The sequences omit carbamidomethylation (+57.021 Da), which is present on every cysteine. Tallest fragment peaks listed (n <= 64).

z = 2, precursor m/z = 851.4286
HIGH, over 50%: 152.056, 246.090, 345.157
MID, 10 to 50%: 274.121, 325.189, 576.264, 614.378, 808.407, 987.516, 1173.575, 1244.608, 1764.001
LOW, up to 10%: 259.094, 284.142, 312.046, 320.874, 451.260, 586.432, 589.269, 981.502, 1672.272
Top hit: MNVLADALNAINN[Deamidated]AEK (tentative); else MNVLADALNAIN[Deamidated]NAEK (tentative)
The peaks do not settle the modification site.
Neutral mass: 1700.843 Da
Explained peaks under the best match: 246.090 = b2, 345.157 = b3, 576.264 = y5, 987.516 = y9, 1173.575 = y11, 1244.608 = y12

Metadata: Origin (species): Caenorhabditis elegans. Recorded for this sample: material: whole worm lysate, RNA bait pulldown; time: gravid adult; medium: NGM plates with E. coli HB101. The digesting enzyme was trypsin. Mass spectrometer used: Q Exactive. The software merged each recognised isotope cluster into one peak at charge 1.